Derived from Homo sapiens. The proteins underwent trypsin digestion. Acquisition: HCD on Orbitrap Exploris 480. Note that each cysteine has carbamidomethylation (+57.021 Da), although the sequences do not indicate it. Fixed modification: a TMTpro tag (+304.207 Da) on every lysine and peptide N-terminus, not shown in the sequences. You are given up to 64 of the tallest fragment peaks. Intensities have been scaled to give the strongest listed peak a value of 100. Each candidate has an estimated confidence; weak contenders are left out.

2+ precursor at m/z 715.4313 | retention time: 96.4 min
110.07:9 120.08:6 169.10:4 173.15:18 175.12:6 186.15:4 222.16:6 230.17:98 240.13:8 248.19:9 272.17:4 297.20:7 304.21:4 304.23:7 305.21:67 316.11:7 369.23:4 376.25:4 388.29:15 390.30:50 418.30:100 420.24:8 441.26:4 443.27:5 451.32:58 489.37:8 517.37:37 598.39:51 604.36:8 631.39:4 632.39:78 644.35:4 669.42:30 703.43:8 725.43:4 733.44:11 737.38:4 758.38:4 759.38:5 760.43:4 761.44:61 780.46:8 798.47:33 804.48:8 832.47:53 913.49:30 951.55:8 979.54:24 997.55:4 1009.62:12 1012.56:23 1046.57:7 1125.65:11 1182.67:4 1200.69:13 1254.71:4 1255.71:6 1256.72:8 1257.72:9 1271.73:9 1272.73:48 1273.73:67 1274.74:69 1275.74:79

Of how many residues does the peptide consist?
7 residues.

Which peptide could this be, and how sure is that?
{"LVDEAFK": "99%"}

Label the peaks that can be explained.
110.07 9 unknown
120.08 6 Imm-F
169.10 4 unknown
173.15 18 unknown
175.12 6 unknown
186.15 4 unknown
222.16 6 unknown
230.17 98 unknown
240.13 8 unknown
248.19 9 unknown
272.17 4 unknown
297.20 7 unknown
304.21 4 unknown
304.23 7 unknown
305.21 67 cleaved tag
316.11 7 internal-DEA
369.23 4 unknown
376.25 4 unknown
388.29 15 unknown
390.30 50 a1
418.30 100 b1
420.24 8 unknown
441.26 4 unknown
443.27 5 unknown
451.32 58 y1
489.37 8 a2
517.37 37 b2
598.39 51 y2
604.36 8 unknown
631.39 4 unknown
632.39 78 b3
644.35 4 unknown
669.42 30 y3
703.43 8 unknown
725.43 4 unknown
733.44 11 a4
737.38 4 unknown
758.38 4 unknown
759.38 5 unknown
760.43 4 unknown
761.44 61 b4
780.46 8 y4-H2O
798.47 33 y4
804.48 8 a5
832.47 53 b5
913.49 30 y5
951.55 8 a6
979.54 24 b6
997.55 4 unknown
1009.62 12 unknown
1012.56 23 y6
1046.57 7 unknown
1125.65 11 unknown
1182.67 4 unknown
1200.69 13 unknown
1254.71 4 unknown
1255.71 6 unknown
1256.72 8 unknown
1257.72 9 unknown
1271.73 9 unknown
1272.73 48 unknown
1273.73 67 unknown
1274.74 69 unknown
1275.74 79 unknown

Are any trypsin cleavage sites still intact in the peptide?
Zero.

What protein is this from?
Myomesin-1 (MYOM1, P52179), residues 1443 to 1449.